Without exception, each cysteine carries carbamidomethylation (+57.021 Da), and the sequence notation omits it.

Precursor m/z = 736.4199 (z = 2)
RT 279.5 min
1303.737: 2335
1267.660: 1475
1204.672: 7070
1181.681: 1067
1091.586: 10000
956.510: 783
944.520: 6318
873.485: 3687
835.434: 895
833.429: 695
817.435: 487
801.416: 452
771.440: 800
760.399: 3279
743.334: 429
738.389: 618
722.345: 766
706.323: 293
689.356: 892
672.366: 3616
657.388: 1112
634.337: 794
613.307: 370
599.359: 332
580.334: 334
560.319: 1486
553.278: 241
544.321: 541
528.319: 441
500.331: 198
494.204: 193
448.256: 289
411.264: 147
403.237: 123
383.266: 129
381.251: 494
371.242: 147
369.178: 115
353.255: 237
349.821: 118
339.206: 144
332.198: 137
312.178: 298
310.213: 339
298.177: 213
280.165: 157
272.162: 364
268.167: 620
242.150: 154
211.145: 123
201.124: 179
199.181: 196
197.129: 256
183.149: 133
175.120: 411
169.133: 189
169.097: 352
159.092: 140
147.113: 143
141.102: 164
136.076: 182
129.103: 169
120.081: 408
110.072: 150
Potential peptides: {"APVLFALAEGLTNR": 0.99}
Modified residues: none; Calculated mass: 1470.8195 Da; Bond coverage: 9 of 13; Neutral mass: 1470.825 Da; Order not shown by the fragments: A1-P2, G10-N13
Peak identities:
1303.737: 2335 [y12]
1267.660: 1475 [none]
1204.672: 7070 [y11]
1181.681: 1067 [none]
1091.586: 10000 [y10]
956.510: 783 [none]
944.520: 6318 [y9]
873.485: 3687 [y8]
835.434: 895 [none]
833.429: 695 [none]
817.435: 487 [none]
801.416: 452 [none]
771.440: 800 [none]
760.399: 3279 [y7]
743.334: 429 [none]
738.389: 618 [none]
722.345: 766 [none]
706.323: 293 [none]
689.356: 892 [y6]
672.366: 3616 [none]
657.388: 1112 [none]
634.337: 794 [none]
613.307: 370 [none]
599.359: 332 [b6]
580.334: 334 [none]
560.319: 1486 [y5]
553.278: 241 [none]
544.321: 541 [none]
528.319: 441 [b5]
500.331: 198 [none]
494.204: 193 [none]
448.256: 289 [none]
411.264: 147 [none]
403.237: 123 [FALA internal]
383.266: 129 [none]
381.251: 494 [b4]
371.242: 147 [none]
369.178: 115 [none]
353.255: 237 [a4]
349.821: 118 [none]
339.206: 144 [none]
332.198: 137 [LFA internal]
312.178: 298 [none]
310.213: 339 [PVL internal]
298.177: 213 [none]
280.165: 157 [none]
272.162: 364 [GLT internal]
268.167: 620 [b3]
242.150: 154 [none]
211.145: 123 [none]
201.124: 179 [none]
199.181: 196 [none]
197.129: 256 [PV internal]
183.149: 133 [none]
175.120: 411 [y1]
169.133: 189 [PV-CO internal]
169.097: 352 [b2]
159.092: 140 [none]
147.113: 143 [none]
141.102: 164 [a2]
136.076: 182 [none]
129.103: 169 [none]
120.081: 408 [immonium F]
110.072: 150 [none]

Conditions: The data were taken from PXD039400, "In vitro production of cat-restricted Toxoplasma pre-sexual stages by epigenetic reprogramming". Species listed for the study: Homo sapiens and Toxoplasma gondii RH. The sample: strain: RH AP2XII-1 mAID / AP2XI-2 mAID; material: infected human foreskin fibroblast cells; genotype: AP2XII-1 and AP2XI-2 conditional double knockdown (auxin-inducible degron); treatment: indole-3-acetic acid (AP2 depletion); time: 48 h; medium: DMEM with 10% fetal bovine serum. Digestion was done with trypsin. Recorded on Q Exactive HF.